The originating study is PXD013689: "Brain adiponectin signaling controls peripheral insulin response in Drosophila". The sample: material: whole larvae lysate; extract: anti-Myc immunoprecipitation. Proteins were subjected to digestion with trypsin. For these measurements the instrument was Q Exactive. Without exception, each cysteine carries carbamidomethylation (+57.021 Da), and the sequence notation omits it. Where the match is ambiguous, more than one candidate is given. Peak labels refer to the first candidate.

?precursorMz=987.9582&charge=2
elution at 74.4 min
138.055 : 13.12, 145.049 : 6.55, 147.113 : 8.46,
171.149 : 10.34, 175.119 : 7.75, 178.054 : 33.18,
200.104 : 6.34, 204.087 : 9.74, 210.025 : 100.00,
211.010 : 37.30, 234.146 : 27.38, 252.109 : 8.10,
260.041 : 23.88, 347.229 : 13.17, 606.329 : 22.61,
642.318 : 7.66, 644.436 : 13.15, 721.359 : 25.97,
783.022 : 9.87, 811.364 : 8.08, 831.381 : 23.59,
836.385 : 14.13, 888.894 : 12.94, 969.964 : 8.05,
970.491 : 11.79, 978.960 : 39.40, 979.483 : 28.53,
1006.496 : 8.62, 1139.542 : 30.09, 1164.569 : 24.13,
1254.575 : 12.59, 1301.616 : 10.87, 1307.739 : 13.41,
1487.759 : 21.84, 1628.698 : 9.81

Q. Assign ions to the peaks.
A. y1 147.11, a2 171.15, y2 234.15, y3 347.23, y5 606.33, y12-H2O^2+ 642.32, y6 721.36, b8 811.36, y16^2+ 831.38, y7 836.39, y17^2+ 888.89, precursor-H2O^2+ 978.96, y9 1006.50, b12 1139.54, y11 1164.57, b13 1254.58, y12 1301.62, b16 1628.70

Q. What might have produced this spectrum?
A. {"VVDSGTDHSAGIN(deam)DMQLSK": 0.99}

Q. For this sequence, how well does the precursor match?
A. Calculated m/z: 987.9573; error: +0.9 ppm.